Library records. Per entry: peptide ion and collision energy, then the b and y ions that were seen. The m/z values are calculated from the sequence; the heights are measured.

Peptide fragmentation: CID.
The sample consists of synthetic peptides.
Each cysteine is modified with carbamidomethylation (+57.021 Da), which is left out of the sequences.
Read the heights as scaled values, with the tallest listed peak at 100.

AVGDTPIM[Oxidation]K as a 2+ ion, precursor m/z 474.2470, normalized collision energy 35
147.113 1 y1
171.113 21 b2
228.134 3 b3
294.148 3 y2
303.170 1 y5^2+
343.161 7 b4
389.194 4 y7^2+
407.232 1 y3
438.728 7 y8^2+
444.209 9 b5
504.285 11 y4
541.262 1 b6
605.333 13 y5
654.346 2 b7
720.360 5 y6
777.381 100 y7
801.381 4 b8
876.450 1 y8

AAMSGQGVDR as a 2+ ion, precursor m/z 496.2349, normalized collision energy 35
143.081 1 b2
175.119 6 y1
274.122 7 b3
287.651 1 y5^2+
290.146 13 y2
316.162 3 y6^2+
359.678 2 y7^2+
361.154 12 b4
389.214 4 y3
418.175 11 b5
425.198 100 y8^2+
446.236 21 y4
460.716 12 y9^2+
546.234 9 b6
574.294 13 y5
603.255 6 b7
631.316 39 y6
702.324 8 b8
718.348 50 y7
817.351 6 b9
849.388 20 y8
920.425 1 y9

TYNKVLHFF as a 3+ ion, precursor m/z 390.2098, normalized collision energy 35
166.086 15 y1
254.132 1 b4^2+
265.118 10 b2
303.666 3 b5^2+
313.155 10 y2
331.687 10 y5^2+
360.208 13 b6^2+
379.161 6 b3
395.734 1 y6^2+
428.737 12 b7^2+
450.214 4 y3
452.756 100 y7^2+
502.272 15 b8^2+
507.256 3 b4
534.287 52 y8^2+
563.298 18 y4
606.325 1 b5
662.366 5 y5
719.409 1 b6
790.461 1 y6
856.468 1 b7
904.504 1 y7

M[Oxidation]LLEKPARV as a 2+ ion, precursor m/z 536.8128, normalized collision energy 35
221.642 1 y4^2+
261.127 33 b2
274.187 2 y2
285.690 2 y5^2+
316.178 1 b5^2+
345.224 2 y3
350.211 2 y6^2+
374.211 42 b3
400.223 1 b7^2+
406.753 35 y7^2+
442.277 100 y4
463.295 8 y8^2+
478.273 20 b8^2+
503.253 19 b4
570.372 59 y5
631.348 2 b5
699.415 73 y6
728.401 1 b6
799.438 1 b7
812.499 48 y7
925.583 3 y8

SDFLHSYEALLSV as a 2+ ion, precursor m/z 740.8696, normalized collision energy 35
318.202 10 y3
344.158 1 b6^2+
350.135 1 b3
431.286 3 y4
463.219 1 b4
490.211 1 b8^2+
502.324 3 y5
525.730 4 b9^2+
566.306 1 y10^2+
582.272 54 b10^2+
600.278 4 b5
631.366 4 y6
638.814 100 b11^2+
682.330 93 b12^2+
687.310 3 b6
697.354 1 y12^2+
794.429 1 y7
850.373 3 b7
881.461 1 y8
979.416 8 b8
1018.520 1 y9
1050.453 17 b9
1131.604 1 y10
1163.537 54 b10
1276.621 35 b11
1278.673 1 y11
1363.653 1 b12